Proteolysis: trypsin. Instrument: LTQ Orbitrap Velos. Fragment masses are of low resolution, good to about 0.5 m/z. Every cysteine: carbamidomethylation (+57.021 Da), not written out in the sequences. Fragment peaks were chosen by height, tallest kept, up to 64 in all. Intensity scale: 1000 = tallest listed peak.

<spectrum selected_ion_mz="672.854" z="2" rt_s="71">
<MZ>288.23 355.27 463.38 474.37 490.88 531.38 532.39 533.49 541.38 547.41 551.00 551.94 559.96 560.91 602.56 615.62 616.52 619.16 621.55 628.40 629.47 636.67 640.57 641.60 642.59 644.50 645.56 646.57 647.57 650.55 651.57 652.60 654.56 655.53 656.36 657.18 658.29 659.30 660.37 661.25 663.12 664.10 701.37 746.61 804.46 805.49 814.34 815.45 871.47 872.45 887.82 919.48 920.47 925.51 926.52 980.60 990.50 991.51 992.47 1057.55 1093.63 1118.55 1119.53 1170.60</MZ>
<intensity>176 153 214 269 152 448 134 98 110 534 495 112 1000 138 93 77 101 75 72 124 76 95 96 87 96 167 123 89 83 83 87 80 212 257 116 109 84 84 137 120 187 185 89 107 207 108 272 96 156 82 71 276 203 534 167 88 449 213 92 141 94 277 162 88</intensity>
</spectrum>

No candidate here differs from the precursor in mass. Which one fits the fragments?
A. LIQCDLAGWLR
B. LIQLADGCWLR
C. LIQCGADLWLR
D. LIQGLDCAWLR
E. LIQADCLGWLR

E
b and y ions matched in the spectrum: 13 for A, 11 for B, 10 for C, 11 for D and 17 for E.

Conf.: confident, 99%
Marked peaks:
  288.23 y2
  355.27 b3
  474.37 y3
  531.38 y4
  532.39 y4 13C
  541.38 b5
  551.00 y9-H2O^2
  559.96 y9^2
  616.52 y10^2
  644.50 y5
  701.37 b6
  804.46 y6
  805.49 y6 13C
  871.47 b8
  872.45 b8 13C
  919.48 y7
  920.47 y7 13C
  990.50 y8
  991.51 y8 13C
  1057.55 b9
  1118.55 y9
  1119.53 y9 13C
  1170.60 b10